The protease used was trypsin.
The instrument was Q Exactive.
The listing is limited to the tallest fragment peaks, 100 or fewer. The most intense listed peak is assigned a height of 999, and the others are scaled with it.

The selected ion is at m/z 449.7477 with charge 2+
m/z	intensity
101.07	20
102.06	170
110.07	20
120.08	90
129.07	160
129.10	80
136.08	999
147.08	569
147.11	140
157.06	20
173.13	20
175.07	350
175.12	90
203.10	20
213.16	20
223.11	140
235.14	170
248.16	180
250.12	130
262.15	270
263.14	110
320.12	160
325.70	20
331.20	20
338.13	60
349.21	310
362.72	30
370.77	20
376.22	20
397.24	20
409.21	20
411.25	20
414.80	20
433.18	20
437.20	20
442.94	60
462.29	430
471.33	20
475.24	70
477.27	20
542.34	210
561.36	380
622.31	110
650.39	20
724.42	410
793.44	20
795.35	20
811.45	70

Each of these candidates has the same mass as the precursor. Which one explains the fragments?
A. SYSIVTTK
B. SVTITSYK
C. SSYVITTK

Candidate C: SSYVITTK. b and y ion matches: 6 for A, 2 for B and 11 for C.

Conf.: 99%
Interpreted peaks: y1-H2O 129.10, Y immonium 136.08, a2 147.08, y1 147.11, b2-H2O 157.06, b2 175.07, TT internal 203.10, VI internal 213.16, y2 248.16, b3-H2O 320.12, y3-H2O 331.20, b3 338.13, y3 349.21, y6++ 362.72, YVI internal 376.22, b4 437.20, y4 462.29, y5 561.36, y6 724.42, y7-H2O 793.44, y7 811.45